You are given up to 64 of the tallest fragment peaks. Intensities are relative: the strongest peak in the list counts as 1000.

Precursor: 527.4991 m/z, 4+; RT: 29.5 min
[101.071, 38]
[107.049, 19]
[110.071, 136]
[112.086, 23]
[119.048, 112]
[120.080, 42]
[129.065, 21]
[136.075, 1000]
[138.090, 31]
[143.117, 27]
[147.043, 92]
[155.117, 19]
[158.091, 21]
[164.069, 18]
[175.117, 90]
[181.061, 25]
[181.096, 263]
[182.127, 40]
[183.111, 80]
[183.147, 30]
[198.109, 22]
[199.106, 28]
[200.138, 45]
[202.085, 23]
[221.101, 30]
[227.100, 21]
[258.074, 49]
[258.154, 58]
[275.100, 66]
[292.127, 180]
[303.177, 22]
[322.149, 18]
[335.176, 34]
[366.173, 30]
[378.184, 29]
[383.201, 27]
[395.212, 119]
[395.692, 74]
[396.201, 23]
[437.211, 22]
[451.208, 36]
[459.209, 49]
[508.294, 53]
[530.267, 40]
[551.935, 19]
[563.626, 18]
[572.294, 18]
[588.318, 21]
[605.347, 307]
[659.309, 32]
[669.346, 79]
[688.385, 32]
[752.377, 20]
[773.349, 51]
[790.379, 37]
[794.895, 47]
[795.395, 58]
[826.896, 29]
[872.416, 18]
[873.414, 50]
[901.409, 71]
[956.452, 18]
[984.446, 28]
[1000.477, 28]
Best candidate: YQVPERFEGGQM(ox)PLHM(ox)R
Match confidence: 90%
Next best: n/a
Modifications: oxidation on M12 and oxidation on M16
Elemental formula: C91H139N27O27S2
Calculated monoisotopic mass: 2105.9775 Da
Explained intensity: 60%
Backbone bonds with an ion: 6 of 16
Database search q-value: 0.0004
Protein's organism: Streptomyces coelicolor
Residues the ladder does not order: Y1-Q2, V3-M12
Peak annotations: 101.071 -> Q immonium, 110.071 -> H immonium, 112.086 -> R-17 immonium, 120.080 -> F immonium, 136.075 -> Y immonium, 158.091 -> y_1-17, 175.117 -> y_1, 199.106 -> PE-28 internal, 227.100 -> PE internal, 258.154 -> y_2-64, 275.100 -> b_2-17, 292.127 -> b_2, 303.177 -> y_5-64^2+, 322.149 -> y_2, 335.176 -> y_5^2+, 383.201 -> PER internal, 395.212 -> y_3-64, 459.209 -> y_3, 508.294 -> y_4-64, 530.267 -> PERF internal, 572.294 -> y_4, 605.347 -> y_5-64, 659.309 -> PERFE internal, 669.346 -> y_5, 752.377 -> y_6-64

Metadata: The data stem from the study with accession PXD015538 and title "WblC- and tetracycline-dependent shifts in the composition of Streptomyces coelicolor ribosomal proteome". The sample was obtained from Streptomyces coelicolor A3(2). The study tests whether the antibiotic-responsive transcription factor WblC (WhiB7) changes the protein composition of ribosomes during tetracycline stress in Streptomyces coelicolor. 70S ribosome fractions from untreated wild type, tetracycline-treated wild type and tetracycline-treated ΔwblC cells were compared by label-free quantitative proteomics. Protease: trypsin. Instrument: Q Exactive, HCD.